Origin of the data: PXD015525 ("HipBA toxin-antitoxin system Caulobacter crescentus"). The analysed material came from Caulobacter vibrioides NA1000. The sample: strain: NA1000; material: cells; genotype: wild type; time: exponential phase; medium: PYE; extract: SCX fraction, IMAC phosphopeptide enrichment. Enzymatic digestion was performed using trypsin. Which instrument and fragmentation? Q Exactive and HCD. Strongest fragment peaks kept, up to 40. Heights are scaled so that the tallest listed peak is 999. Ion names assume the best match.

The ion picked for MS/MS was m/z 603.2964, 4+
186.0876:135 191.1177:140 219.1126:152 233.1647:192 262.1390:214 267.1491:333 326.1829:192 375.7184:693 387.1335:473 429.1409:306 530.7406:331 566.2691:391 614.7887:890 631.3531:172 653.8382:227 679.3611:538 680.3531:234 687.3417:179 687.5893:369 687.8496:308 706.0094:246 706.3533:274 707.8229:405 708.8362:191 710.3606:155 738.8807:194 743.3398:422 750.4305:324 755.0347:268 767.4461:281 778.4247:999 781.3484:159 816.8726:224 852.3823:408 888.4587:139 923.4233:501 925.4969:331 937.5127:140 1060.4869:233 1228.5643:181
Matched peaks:
b(6)	778.4247
y(12)²⁺	614.7887
b(5)	679.3611
y(9)	923.4233
y(15)²⁺	743.3398
y(8)	852.3823
y(14)²⁺	707.8229
b(4)	566.2691
a(2)	267.1491
b(7)	925.4969
y(10)²⁺	530.7406
a(6)	750.4305
y(21)³⁺	755.0347
y(20)³⁺	706.0094
y(10)	1060.4869
y(16)²⁺	816.8726
y(2)	262.1390
y(12)	1228.5643
y(7)	781.3484
internal FA	219.1126
internal FA-CO	191.1177
internal AN	186.0876
Likeliest peptide: FFDRLVFAGEPAHAANANGYDK (0.99)
Molecular formula: C110H156N30O32
Precursor error: +2.6 ppm
Bonds covered: 13 of 21
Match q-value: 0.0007
Source protein: DNA replication and repair protein RecF (recF, B8GXP9)
Order taken from the database: D3-R4, G9-E10, P11-A12, N16-Y20, D21-K22